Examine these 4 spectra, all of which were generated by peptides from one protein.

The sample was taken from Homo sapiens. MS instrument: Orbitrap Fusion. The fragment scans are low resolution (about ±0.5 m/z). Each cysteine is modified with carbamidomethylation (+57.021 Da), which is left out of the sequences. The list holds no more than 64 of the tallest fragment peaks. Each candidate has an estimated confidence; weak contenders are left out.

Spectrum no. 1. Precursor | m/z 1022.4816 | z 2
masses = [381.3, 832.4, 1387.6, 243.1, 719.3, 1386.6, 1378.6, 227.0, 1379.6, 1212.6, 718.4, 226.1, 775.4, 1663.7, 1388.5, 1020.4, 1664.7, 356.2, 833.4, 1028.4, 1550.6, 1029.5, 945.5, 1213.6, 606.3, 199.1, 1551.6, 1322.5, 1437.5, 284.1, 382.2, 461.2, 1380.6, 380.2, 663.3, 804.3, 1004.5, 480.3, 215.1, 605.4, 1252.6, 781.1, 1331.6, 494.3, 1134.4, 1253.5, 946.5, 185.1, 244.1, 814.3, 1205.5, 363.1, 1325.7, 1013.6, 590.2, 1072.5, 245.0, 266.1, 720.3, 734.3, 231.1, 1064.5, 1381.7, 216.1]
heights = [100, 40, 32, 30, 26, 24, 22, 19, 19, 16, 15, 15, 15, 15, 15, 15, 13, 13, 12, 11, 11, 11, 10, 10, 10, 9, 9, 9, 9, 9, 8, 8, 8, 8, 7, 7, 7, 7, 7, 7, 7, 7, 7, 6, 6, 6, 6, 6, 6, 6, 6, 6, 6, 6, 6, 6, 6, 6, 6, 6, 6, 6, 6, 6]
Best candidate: DDDDEEIGGPK(+8.01)EELIPEK(+8.01)
Estimated probability: 0.99
Also possible: -
Explained peaks:
284.1 → y2
381.3 → y3
494.3 → y4
1212.6 → y11
1325.7 → y12
663.3 → y12²⁺
231.1 → b2
461.2 → b4
832.4 → b7
1437.5 → b13
1550.6 → b14
1663.7 → b15
945.5 → b17²⁺
266.1 → y2-H2O
363.1 → y3-H2O
718.4 → y6-H2O
814.3 → b7-H2O
804.3 → a7
1013.6 → precursor-H2O²⁺
382.2 → y3 iso1
833.4 → b7 iso1
1213.6 → y11 iso1
1551.6 → b14 iso1
1664.7 → b15 iso1

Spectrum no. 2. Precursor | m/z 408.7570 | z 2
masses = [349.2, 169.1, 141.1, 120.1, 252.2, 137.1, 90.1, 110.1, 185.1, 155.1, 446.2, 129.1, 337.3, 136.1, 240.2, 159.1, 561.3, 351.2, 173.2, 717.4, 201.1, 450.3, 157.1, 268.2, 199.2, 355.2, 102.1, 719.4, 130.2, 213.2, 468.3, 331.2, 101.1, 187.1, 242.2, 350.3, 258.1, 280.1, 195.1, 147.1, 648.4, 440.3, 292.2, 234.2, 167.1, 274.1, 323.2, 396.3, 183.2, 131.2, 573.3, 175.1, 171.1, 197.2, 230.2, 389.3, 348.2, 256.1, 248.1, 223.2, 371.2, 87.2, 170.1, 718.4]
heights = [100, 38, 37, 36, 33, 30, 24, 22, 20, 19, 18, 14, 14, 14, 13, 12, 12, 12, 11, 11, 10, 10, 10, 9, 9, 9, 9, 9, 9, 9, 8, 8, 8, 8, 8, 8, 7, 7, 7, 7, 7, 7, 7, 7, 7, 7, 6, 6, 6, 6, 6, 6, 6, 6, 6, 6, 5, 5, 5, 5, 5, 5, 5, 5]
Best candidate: PAVSLPPK(+8.01)
Estimated probability: 0.99
Also possible: -
Explained peaks:
155.1 → y1
252.2 → y2
349.2 → y3
648.4 → y6
719.4 → y7
169.1 → b2
268.2 → b3
355.2 → b4
468.3 → b5
137.1 → y1-H2O
234.2 → y2-H2O
331.2 → y3-H2O
337.3 → b4-H2O
450.3 → b5-H2O
141.1 → a2
240.2 → a3
440.3 → a5
350.3 → y3 iso1

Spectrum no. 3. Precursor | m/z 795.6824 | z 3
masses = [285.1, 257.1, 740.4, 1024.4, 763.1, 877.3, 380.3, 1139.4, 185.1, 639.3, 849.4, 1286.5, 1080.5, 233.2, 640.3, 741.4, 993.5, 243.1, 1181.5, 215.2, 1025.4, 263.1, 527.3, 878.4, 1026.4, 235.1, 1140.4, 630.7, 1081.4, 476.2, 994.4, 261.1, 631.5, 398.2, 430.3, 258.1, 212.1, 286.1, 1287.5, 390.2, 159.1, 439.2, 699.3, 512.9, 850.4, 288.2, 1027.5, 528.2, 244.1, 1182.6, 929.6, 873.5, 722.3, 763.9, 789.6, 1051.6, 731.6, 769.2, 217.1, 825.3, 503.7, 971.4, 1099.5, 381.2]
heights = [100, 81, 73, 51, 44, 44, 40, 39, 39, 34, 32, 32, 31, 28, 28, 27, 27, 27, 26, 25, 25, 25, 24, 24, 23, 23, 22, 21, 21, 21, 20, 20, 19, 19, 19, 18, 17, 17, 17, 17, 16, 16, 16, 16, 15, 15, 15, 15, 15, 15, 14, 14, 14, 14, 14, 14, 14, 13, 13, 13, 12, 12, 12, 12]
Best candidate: HFIEITDDQFDFHTYCMR(+10.01)
Estimated probability: 0.99
Also possible: -
Explained peaks:
185.1 → y1
476.2 → y3
639.3 → y4
740.4 → y5
877.3 → y6
439.2 → y6²⁺
1024.4 → y7
512.9 → y7²⁺
1139.4 → y8
1286.5 → y9
873.5 → y13²⁺
285.1 → b2
398.2 → b3
527.3 → b4
971.4 → b8
1099.5 → b9
722.3 → y5-H2O
380.3 → b3-H2O
257.1 → a2
789.6 → precursor-H2O³⁺
381.2 → b3-H2O iso1
878.4 → y6 iso1
1025.4 → y7 iso1
1140.4 → y8 iso1
1287.5 → y9 iso1

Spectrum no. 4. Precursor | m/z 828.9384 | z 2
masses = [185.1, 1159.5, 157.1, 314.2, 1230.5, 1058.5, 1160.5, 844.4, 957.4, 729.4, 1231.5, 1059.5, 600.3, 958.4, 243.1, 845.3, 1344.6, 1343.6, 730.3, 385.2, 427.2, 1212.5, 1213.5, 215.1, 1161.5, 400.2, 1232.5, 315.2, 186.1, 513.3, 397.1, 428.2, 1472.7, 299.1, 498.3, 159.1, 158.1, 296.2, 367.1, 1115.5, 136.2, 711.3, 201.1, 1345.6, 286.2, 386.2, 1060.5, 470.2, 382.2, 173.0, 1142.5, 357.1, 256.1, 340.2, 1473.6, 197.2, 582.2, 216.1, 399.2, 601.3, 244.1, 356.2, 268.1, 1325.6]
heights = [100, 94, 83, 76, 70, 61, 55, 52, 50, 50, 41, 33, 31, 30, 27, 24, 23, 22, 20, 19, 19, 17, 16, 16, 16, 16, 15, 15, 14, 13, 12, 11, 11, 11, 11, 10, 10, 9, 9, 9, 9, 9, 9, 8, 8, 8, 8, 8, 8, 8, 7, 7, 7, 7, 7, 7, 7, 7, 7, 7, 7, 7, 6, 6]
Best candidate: AIELATTLDESLTNR(+10.01)
Estimated probability: 0.99
Also possible: -
Explained peaks:
299.1 → y2
400.2 → y3
513.3 → y4
600.3 → y5
729.4 → y6
844.4 → y7
957.4 → y8
1058.5 → y9
1159.5 → y10
1230.5 → y11
1343.6 → y12
314.2 → b3
427.2 → b4
498.3 → b5
382.2 → y3-H2O
711.3 → y6-H2O
1142.5 → y10-NH3
1212.5 → y11-H2O
1325.6 → y12-H2O
296.2 → b3-H2O
157.1 → a2
286.2 → a3
399.2 → a4
185.1 → y1 or b2
1472.7 → y13 or b14
601.3 → y5 iso1
730.3 → y6 iso1
845.3 → y7 iso1
958.4 → y8 iso1
1059.5 → y9 iso1
1160.5 → y10 iso1
1231.5 → y11 iso1
1344.6 → y12 iso1

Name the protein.
N-alpha-acetyltransferase 15, NatA auxiliary subunit (NAA15, Q9BXJ9).

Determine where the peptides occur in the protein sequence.
PAVSLPPK (2-9), HFIEITDDQFDFHTYCMR (514-531), DDDDEEIGGPKEELIPEK (629-646), AIELATTLDESLTNR (783-797).

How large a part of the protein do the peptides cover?
That is 59 of 866 residues, so 7%.